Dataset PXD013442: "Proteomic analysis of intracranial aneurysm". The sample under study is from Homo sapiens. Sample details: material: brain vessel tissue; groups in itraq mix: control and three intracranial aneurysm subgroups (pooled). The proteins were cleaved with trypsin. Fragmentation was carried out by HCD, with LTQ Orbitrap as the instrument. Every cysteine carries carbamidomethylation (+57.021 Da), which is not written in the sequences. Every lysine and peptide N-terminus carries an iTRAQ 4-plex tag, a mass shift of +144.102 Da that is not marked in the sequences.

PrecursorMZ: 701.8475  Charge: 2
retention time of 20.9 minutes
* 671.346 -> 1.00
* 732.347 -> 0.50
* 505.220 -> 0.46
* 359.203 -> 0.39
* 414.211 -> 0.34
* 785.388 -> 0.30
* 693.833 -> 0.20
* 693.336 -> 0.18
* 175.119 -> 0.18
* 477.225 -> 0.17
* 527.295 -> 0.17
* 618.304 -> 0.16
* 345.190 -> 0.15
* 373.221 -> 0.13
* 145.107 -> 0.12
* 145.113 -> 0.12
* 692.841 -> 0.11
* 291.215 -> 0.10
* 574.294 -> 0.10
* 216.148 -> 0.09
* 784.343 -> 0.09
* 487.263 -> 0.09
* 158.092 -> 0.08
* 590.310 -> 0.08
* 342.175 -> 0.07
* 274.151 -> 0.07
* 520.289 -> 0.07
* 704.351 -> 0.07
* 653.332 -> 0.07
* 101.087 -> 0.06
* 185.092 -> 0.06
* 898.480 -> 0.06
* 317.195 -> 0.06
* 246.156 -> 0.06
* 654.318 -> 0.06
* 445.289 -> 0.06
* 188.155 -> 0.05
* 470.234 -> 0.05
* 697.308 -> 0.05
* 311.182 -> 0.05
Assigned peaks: [(175.119, "y_1"), (359.203, "y_3"), (487.263, "y_4"), (574.294, "y_5"), (671.346, "y_6"), (785.388, "y_7"), (898.480, "y_8"), (216.148, "b_1"), (345.190, "b_2"), (505.220, "b_3"), (618.304, "b_4"), (732.347, "b_5"), (158.092, "y_1-NH3"), (342.175, "y_3-NH3"), (470.234, "y_4-NH3"), (653.332, "y_6-H2O"), (654.318, "y_6-NH3"), (188.155, "a_1"), (317.195, "a_2"), (477.225, "a_3"), (590.310, "a_4"), (704.351, "a_5"), (692.841, "p-H2O++"), (693.336, "p-NH3++"), (185.092, "PS internal"), (693.833, "p-NH3++ iso1")]
Top hit: AECLNPSQPSR
ID confidence: very strong
Modifications: only the fixed ones; Elemental formula: C54[13C]3H95N18[15N]O20S; Calculated monoisotopic mass: 1401.6792 Da; Bonds covered: 9 of 10; Protein match: Nidogen-1 (NID1, P14543); Residues: 1133-1143; Organism: Homo sapiens; Order taken from the database: P9-S10